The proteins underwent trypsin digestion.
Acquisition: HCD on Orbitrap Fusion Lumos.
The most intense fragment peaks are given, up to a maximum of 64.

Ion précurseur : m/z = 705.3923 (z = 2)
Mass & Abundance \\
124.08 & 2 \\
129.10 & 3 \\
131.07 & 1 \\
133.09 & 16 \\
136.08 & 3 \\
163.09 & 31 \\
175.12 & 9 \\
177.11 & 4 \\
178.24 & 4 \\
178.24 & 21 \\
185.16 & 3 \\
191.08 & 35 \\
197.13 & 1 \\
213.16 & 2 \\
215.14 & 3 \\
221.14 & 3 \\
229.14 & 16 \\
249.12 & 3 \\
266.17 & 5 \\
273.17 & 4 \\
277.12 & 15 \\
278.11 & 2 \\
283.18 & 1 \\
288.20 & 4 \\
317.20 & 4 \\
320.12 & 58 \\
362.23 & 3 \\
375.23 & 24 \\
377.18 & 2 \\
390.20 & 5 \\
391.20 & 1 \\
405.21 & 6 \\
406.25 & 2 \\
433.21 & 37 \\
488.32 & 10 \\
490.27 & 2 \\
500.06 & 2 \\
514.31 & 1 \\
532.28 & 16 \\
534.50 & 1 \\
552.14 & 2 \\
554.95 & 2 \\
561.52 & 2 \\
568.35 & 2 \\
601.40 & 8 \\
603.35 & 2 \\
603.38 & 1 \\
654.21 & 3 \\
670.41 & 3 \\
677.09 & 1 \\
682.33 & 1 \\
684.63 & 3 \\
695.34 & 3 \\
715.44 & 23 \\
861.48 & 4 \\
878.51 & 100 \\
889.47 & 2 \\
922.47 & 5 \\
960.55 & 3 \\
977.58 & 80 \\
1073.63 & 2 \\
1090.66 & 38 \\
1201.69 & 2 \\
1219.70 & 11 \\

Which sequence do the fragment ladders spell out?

At charge 2+, a precursor m/z of 705.3923 gives a neutral mass of 1408.770 Da.

With water plus a proton (19.018) as the starting point, the y ladder from the C-terminus reads:
y1 175.12: +156.10 = R
y2 288.20: +113.08 = L/I
y3 375.23: +87.03 = S
y4 488.32: +113.09 = L/I
y5 601.40: +113.08 = L/I
y6 715.44: +114.04 = N
y7 878.51: +163.07 = Y
y8 977.58: +99.07 = V
y9 1090.66: +113.08 = L/I
y10 1219.70: +129.04 = E
Taking the last y ion from MH+ leaves 190.08 = F with the terminal +43.01

b ions in order from the N-terminus, measured from a proton (1.007):
b1 191.08: +190.07 = F with the terminal +43.01
b2 320.12: +129.04 = E
b3 433.21: +113.09 = L/I
b4 532.28: +99.07 = V
b5 695.34: +163.06 = Y
b7 922.47: +227.13 = perhaps A + R, or L/I + N, or Q + V (order unknown)

The matching sequence is (+43.01)-FEIVYNLLSLR, which has a calculated mass of 1408.771 Da. Note that the steps do not separate L from I.

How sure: strong
What each peak is:
ion	m/z
imm Y	136.08
a1	163.09
y1	175.12
IV-CO internal	185.16
b1	191.08
IV internal	213.16
YN internal	278.11
y2	288.20
b2	320.12
y3	375.23
VYN internal	377.18
YNL internal	391.20
a3	405.21
b3	433.21
y4	488.32
IVYN internal	490.27
b4	532.28
y5	601.40
b5	695.34
y6	715.44
y7-NH3	861.48
y7	878.51
b7	922.47
y8-NH3	960.55
y8	977.58
y9-NH3	1073.63
y9	1090.66
y10-H2O	1201.69
y10	1219.70